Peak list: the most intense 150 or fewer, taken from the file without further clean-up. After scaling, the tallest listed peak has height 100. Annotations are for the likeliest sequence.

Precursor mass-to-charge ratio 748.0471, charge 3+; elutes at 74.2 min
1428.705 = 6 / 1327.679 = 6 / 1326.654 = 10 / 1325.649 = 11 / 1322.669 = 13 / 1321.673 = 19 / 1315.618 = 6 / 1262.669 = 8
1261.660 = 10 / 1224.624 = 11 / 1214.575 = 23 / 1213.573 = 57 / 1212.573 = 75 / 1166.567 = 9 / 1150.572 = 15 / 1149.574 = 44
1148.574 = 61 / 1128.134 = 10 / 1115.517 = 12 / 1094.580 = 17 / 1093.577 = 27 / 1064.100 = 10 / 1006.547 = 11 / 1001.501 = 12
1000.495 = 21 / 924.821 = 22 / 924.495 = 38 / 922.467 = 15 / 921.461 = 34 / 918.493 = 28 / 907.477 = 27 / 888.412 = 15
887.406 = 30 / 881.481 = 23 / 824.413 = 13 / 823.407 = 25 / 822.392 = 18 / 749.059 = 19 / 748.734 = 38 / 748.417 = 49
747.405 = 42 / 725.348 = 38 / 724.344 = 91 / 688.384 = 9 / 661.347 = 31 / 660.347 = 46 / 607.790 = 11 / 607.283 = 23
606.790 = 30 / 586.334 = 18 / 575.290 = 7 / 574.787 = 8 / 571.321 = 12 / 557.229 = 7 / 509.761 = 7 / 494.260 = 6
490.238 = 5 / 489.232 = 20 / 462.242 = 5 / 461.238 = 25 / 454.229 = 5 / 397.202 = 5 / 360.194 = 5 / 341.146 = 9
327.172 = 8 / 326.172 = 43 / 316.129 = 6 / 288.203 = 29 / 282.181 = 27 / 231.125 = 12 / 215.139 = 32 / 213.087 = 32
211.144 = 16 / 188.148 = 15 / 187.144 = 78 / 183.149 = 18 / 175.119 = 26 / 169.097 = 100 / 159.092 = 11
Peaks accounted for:
mz,ion
187.14,y3 2+
341.15,internal PNE
360.19,b6 2+
454.23,internal PNEI
461.24,b8 2+
509.76,b9 2+
724.34,b13-NH3 2+
822.39,b7
907.48,y7
921.46,b8
922.47,b8 iso1
1000.50,b9-H2O
1001.50,b9-H2O iso1
1006.55,y8
1093.58,y9
1094.58,y9 iso1
1224.62,y10
1321.67,y11
1322.67,y11 iso1
Candidate: KHPNEICVPMSVEFEELLK
Estimated probability: 90%
Modified residues: none
Elemental formula: C100H160N24O30S2
Monoisotopic mass: 2241.1174 Da
Precursor error: +0.9 ppm
Backbone bonds with an ion: 8 of 18
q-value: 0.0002
Species: Mus musculus

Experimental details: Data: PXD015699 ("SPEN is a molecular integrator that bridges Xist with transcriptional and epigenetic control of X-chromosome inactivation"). Sample origin: Mus musculus. Cleavage enzyme: trypsin. Precursors were fragmented using HCD; instrument: Q Exactive HF-X.